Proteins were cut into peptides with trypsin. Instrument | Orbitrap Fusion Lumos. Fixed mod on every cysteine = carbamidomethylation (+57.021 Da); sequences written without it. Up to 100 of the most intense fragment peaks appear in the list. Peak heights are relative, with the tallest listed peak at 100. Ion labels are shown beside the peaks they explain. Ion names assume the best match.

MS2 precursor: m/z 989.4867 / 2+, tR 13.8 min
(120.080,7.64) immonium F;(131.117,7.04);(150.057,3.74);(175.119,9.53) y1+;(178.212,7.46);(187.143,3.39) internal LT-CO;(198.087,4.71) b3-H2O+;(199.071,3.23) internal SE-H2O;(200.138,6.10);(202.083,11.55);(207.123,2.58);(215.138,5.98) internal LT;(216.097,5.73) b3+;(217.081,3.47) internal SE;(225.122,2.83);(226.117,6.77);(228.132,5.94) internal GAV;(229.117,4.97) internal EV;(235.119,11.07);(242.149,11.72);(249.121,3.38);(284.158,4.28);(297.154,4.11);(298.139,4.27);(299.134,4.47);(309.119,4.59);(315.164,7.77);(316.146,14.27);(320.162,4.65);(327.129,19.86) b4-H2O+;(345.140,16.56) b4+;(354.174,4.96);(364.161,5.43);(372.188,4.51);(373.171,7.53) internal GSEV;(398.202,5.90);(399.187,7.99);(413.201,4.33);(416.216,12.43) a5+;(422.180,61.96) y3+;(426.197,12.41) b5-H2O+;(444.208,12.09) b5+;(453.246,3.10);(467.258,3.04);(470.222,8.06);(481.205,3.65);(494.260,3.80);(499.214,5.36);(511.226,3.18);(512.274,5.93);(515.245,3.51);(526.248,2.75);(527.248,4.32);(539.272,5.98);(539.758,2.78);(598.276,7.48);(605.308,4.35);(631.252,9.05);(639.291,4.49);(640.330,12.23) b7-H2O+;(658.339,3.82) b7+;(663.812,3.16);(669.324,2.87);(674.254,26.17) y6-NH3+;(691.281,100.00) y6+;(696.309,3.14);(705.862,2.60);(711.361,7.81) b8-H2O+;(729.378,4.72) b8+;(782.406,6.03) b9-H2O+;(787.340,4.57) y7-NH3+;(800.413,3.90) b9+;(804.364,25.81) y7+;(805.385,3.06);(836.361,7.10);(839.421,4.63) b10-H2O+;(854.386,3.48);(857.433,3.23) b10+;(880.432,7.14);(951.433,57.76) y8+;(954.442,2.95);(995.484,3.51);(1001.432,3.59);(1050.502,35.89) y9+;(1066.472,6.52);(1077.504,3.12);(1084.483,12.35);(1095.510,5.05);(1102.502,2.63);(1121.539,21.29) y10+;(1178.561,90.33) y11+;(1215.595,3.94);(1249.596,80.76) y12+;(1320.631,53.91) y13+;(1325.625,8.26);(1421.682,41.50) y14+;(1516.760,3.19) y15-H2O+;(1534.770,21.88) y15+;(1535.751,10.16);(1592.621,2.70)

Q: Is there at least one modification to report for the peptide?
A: None.

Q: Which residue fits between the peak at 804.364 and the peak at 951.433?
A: Gap: 147.069 | Match: phenylalanine (F) | Residue mass: 147.068

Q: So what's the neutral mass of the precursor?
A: Mass (neutral) 1976.959 Da, computed as (m/z − 1.00728) × 2.

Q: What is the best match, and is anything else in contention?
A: AGSEVLTAAGAVFLPGDSCR [secure]